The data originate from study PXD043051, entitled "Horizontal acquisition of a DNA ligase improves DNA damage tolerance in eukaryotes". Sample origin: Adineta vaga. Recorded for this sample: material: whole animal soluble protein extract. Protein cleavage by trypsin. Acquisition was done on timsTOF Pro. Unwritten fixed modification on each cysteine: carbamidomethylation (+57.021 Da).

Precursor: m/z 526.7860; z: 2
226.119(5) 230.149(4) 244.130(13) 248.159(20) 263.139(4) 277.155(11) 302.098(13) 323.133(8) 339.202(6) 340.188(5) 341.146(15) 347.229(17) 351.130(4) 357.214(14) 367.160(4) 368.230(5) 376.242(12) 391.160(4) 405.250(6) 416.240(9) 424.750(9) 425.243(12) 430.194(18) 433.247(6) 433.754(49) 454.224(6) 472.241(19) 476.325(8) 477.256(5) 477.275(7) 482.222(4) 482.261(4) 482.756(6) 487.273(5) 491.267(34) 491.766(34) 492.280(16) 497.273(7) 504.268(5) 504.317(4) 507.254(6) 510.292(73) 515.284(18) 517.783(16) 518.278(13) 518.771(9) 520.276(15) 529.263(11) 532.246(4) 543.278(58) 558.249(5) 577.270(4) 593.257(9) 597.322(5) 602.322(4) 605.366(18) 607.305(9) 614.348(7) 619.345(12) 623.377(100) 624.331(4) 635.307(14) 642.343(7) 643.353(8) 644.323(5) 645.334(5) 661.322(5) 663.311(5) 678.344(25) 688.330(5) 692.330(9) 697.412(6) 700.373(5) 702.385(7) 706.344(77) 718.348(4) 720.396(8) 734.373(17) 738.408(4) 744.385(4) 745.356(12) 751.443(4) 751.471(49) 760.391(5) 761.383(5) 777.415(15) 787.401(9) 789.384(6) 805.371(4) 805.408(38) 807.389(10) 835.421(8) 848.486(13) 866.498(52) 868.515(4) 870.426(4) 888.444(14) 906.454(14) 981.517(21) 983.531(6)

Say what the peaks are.
623.377: y5 | 706.344: b6 | 510.292: y4 | 543.278: b5 | 866.498: y7 | 751.471: y6 | 433.754: y7(2+) | 805.408: b7 | 491.766: y8(2+) iso1 | 491.267: y8(2+) | 678.344: a6 | 981.517: y8 | 248.159: y2 | 472.241: internal-DDKL | 430.194: b4 | 605.366: y5-H2O | 515.284: a5 | 347.229: y3 | 492.280: y4-H2O | 517.783: prec-H2O(2+) | 520.276: internal-DKLY | 777.415: a7 | 888.444: b8-H2O | 906.454: b8 | 357.214: internal-DKL | 848.486: y7-H2O | 244.130: internal-DK | 302.098: b3 | 376.242: y6(2+) | 425.243: y7-NH3(2+) | 277.155: internal-LY | 787.401: b7-H2O | 424.750: y7-H2O(2+) | 405.250: internal-KLY | 482.756: y8-NH3(2+) | 688.330: b6-H2O | 482.261: y8-H2O(2+) | 504.317: internal-KLYV | 263.139: b5-H2O(2+) | 230.149: y2-H2O

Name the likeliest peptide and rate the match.
ADDKLYVTK (99%)

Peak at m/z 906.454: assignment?
m/z 906.454 = b8; the first 8 residues (ADDKLYVT), charge 1+.

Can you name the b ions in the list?
b3, b4, b5, b6, b7 and b8.

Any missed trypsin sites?
Total missed: 1 (after K4).